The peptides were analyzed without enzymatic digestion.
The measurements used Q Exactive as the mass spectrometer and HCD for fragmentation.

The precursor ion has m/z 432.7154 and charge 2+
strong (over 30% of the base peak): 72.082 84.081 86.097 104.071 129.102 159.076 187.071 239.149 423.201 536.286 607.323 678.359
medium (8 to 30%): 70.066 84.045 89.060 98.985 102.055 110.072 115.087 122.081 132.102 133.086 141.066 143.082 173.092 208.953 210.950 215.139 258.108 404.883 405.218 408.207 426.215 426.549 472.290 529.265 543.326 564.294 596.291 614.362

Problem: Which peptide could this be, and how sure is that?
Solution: GEAALTRM[Oxidation], 0.99

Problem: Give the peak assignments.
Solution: 86.097 (imm L/I), 187.071 (b2), 159.076 (a2), 536.286 (y4), 678.359 (y6), 423.201 (y3), 607.323 (y5), 258.108 (b3), 614.362 (y6-64), 102.055 (imm E), 84.045 (imm E-18), 543.326 (y5-64), 472.290 (y4-64)

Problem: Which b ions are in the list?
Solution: b2 and b3.

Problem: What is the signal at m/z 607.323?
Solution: Peak at m/z 607.323, assigned y5: the last 5 residues (ALTRM), charge 1+.

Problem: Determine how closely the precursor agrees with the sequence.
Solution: The mass error is -1.0 ppm, as the calculated m/z is 432.7158.